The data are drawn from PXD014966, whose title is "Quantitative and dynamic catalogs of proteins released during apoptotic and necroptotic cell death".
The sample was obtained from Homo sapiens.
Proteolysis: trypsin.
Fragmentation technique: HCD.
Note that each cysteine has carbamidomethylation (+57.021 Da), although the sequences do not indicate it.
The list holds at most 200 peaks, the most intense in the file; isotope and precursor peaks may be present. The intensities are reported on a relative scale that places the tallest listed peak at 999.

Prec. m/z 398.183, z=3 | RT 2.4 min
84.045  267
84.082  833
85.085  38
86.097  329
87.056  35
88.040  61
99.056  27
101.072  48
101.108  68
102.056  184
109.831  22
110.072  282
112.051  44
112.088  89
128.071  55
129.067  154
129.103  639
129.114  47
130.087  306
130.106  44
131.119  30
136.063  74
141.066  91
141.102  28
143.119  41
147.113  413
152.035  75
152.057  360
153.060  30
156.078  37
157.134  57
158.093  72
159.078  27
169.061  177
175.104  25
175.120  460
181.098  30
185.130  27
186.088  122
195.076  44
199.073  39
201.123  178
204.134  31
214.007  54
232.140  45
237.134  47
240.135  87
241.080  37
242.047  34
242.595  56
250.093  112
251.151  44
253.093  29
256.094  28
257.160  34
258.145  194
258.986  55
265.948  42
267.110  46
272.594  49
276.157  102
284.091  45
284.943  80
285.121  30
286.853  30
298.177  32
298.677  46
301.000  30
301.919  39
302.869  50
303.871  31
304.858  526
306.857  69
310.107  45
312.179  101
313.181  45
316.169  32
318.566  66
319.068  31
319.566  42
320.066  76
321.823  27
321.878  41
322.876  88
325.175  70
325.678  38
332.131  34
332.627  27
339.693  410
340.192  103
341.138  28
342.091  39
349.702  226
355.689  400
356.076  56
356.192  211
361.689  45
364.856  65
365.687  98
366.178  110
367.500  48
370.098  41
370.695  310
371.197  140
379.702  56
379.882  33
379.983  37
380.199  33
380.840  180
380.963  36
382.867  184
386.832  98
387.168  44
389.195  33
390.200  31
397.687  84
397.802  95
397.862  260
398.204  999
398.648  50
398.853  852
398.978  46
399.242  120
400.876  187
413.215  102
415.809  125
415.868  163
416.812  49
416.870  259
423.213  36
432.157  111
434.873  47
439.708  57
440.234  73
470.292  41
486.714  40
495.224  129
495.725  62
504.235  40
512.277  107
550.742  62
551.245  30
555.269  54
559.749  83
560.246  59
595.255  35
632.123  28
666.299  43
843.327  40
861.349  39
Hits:
1) GQENDHVHEK (prob. 0.99)
Chemical formula: C48H73N17O19 | Monoisotopic mass: 1191.5269 Da | Matched intensity: 28% | Bond coverage: 7 of 9 | Protein match: Peptidyl-prolyl cis-trans isomerase G (PPIG, Q13427) | Taxon: Homo sapiens | Neutral mass: 1191.527 Da
Annotation:
* 84.045 = imm E-H2O
* 84.082 = imm K-NH3
* 85.085 = imm K-NH3 isotope
* 87.056 = imm N
* 88.040 = imm D
* 101.072 = imm Q
* 101.108 = imm K
* 102.056 = imm E
* 110.072 = imm H
* 129.103 = y1-H2O
* 130.087 = y1-NH3
* 130.106 = y1-H2O isotope
* 147.113 = y1
* 158.093 = a2
* 169.061 = b2-NH3
* 186.088 = b2
* 258.145 = y2-H2O
* 276.157 = y2
* 316.169 = y5-H2O²⁺
* 325.175 = y5²⁺
* 325.678 = y5²⁺ isotope
* 332.131 = b6-H2O²⁺
* 341.138 = b6²⁺
* 413.215 = y3
* 439.708 = y7²⁺
* 495.224 = y8-H2O²⁺
* 495.725 = y8-H2O²⁺ isotope
* 504.235 = y8²⁺
* 512.277 = y4
* 559.749 = y9-NH3²⁺
* 560.246 = y9-NH3²⁺ isotope